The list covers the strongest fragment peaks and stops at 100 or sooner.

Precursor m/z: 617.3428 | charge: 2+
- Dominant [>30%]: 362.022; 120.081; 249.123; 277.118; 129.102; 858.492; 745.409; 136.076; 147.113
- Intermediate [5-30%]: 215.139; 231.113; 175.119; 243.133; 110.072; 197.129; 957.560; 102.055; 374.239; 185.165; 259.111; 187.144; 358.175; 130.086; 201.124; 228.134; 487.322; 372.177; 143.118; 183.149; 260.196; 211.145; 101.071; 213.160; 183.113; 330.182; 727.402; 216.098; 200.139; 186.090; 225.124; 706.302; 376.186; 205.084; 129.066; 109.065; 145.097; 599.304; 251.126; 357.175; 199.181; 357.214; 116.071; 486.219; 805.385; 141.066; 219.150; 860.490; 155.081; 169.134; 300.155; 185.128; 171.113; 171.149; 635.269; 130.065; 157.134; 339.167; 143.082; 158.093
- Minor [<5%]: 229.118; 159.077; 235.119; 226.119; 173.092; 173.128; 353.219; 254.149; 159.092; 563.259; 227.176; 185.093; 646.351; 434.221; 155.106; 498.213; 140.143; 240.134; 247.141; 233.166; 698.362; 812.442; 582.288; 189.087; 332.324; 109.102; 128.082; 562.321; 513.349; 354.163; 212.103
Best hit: EFVLEELNIK (99%)
Mods: none | Calculated mass: 1232.6653 Da | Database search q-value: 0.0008 | Measured neutral mass: 1232.671 Da | Order not shown by the fragments: E1-F2
Annotated peaks: 147.113 [y1]; 260.196 [y2]; 374.239 [y3]; 487.322 [y4]; 745.409 [y6]; 858.492 [y7]; 957.560 [y8]; 277.118 [b2]; 376.186 [b3]; 129.102 [y1-H2O]; 130.086 [y1-NH3]; 357.214 [y3-NH3]; 727.402 [y6-H2O]; 259.111 [b2-H2O]; 358.175 [b3-H2O]; 102.055 [a1]; 249.123 [a2]; 339.167 [internal-ELN-H2O]; 354.163 [internal-LEE-H2O]; 357.175 [internal-ELN]; 372.177 [internal-LEE]; 486.219 [internal-EELN]; 120.081 [Imm-F]

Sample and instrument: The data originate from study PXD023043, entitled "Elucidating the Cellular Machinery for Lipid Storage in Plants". Sampled organism(s): Nicotiana benthamiana. The sample: material: leaf GFP affinity capture eluate; extract: GFP-Trap pull-down, in-gel trypsin digest. Proteolysis was carried out with trypsin. MS instrument: Q Exactive.